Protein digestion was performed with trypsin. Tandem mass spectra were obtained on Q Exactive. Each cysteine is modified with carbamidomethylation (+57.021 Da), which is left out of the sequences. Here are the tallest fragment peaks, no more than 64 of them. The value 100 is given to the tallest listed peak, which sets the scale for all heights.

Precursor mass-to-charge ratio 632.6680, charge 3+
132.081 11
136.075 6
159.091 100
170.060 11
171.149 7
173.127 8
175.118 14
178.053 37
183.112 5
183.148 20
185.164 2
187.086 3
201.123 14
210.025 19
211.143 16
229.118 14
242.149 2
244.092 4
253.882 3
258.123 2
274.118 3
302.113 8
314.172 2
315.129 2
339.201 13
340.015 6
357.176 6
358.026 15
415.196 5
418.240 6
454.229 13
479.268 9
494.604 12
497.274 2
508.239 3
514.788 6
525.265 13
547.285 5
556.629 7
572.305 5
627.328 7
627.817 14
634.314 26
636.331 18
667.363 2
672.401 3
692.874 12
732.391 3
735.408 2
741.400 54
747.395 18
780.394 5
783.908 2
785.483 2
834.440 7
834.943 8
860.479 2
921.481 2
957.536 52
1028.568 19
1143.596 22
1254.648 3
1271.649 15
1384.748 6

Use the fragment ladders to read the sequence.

The neutral mass calculated from the precursor m/z 632.6680 and charge 3+ is 1894.982 Da.

y series from the C-terminal end, starting value H2O + H+ (19.018):
y1 175.118: +156.100 = R
y3 418.240: +243.122 = a gap consistent with D + K, or R + S
y4 547.285: +129.045 = E
y5 634.314: +87.029 = S
y6 747.395: +113.081 = L/I
y7 860.479: +113.084 = L/I
y8 957.536: +97.057 = P
y9 1028.568: +71.032 = A
y10 1143.596: +115.028 = D
y11 1271.649: +128.053 = Q
y12 1384.748: +113.099 = L/I
Final y -> MH+: 511.24 = a gap of unknown composition

b series read N-terminus first; origin at a proton (1.007):
b2 229.118: +228.111 = a gap consistent with D + L/I, or E + V, or M + P
b3 415.196: +186.078 = W

b 415.196 plus y 1384.748 differs from the neutral mass plus two protons by 97.05 = P

Combined: <gap 228.111>WPLQDAPLLSE<gap 243.122>R. These steps give only the mass of each gap. Any L could be I.

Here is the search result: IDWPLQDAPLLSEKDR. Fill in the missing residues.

ID weighs 228.111, for the gap of 228.111.
KD weighs 243.122, for the gap of 243.122.
Peptide mass: 1894.979 Da (calculated).

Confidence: confident
Fragment matches:
y1: 175.118
y3: 418.240
y4: 547.285
y5: 634.314
y6: 747.395
y7: 860.479
y8: 957.536
y8^2+: 479.268
y9: 1028.568
y9^2+: 514.788
y10: 1143.596
y10^2+: 572.305
y11: 1271.649
y11^2+: 636.331
y12: 1384.748
y12^2+: 692.874
y13^2+: 741.400
y13^3+: 494.604
y14^2+: 834.440
y14^3+: 556.629
b2: 229.118
b3: 415.196
y11-H2O^2+: 627.328
y11-NH3^2+: 627.817
y13-H2O^2+: 732.391
a2: 201.123
int(PL-CO): 183.148
int(PL): 211.143
int(LQ): 242.149
int(QD): 244.092
int(DW-CO): 274.118
int(DW): 302.113
int(QDA): 315.129
int(PLQ): 339.201
int(LQD): 357.176
int(PLQD): 454.229
int(PLQDA): 525.265
immonium W: 159.091
y14^2+ iso1: 834.943